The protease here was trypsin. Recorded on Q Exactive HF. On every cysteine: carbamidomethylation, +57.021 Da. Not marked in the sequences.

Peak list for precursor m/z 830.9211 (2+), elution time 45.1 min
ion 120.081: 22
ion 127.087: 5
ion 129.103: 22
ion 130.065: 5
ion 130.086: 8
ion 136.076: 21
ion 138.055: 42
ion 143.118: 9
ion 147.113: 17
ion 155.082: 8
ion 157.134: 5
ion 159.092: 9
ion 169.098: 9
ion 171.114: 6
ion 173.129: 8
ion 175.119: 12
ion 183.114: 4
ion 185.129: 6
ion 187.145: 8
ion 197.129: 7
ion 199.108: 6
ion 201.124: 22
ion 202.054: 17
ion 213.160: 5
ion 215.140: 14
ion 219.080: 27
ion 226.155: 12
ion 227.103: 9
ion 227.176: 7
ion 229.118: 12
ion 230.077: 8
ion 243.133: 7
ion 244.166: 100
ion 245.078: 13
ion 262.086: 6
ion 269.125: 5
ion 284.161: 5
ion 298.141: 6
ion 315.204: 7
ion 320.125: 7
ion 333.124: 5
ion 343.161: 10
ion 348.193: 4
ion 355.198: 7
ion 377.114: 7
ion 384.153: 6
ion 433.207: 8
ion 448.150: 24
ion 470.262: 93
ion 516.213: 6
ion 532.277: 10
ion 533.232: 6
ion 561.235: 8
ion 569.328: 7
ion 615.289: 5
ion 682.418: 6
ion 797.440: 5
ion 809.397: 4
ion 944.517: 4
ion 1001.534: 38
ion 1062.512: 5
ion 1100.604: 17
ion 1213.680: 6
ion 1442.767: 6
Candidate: AM[Oxidation]NDLVGFDLVPEPK 99%
Molecular formula: C74H117N17O24S | Theoretical neutral mass: 1659.8178 Da | Matched intensity: 68% | Backbone bonds with an ion: 12 of 14
Peaks accounted for: 147.113 [y(1) +K]; 244.166 [y(2) +P]; 470.262 [y(4) +PE]; 569.328 [y(5) +V]; 682.418 [y(6) +L]; 797.440 [y(7) +D]; 944.517 [y(8) +F]; 1001.534 [y(9) +G]; 1100.604 [y(10) +V]; 1213.680 [y(11) +L]; 1442.767 [y(13) +ND]; 219.080 [b(2) +AM[Oxidation]]; 333.124 [b(3) +N]; 448.150 [b(4) +D]; 561.235 [b(5) +L]; 129.103 [y(1)-H2O]; 130.086 [y(1)-NH3]; 226.155 [y(2)-H2O]; 355.198 [y(3)-H2O]; 155.082 [b(2)-CH4SO]; 269.125 [b(3)-CH4SO]; 384.153 [b(4)-CH4SO]; 197.129 [internal-VP]; 199.108 [internal-PE-CO]; 201.124 [internal-DL-CO]; 213.160 [internal-LV]; 227.103 [internal-PE]; 229.118 [internal-DL]; 230.077 [internal-ND]; 262.086 [internal-M[Oxidation]N]; 320.125 [internal-GFD]; 343.161 [internal-NDL]; 377.114 [internal-M[Oxidation]ND]; 433.207 [internal-GFDL]; 120.081 [F immonium]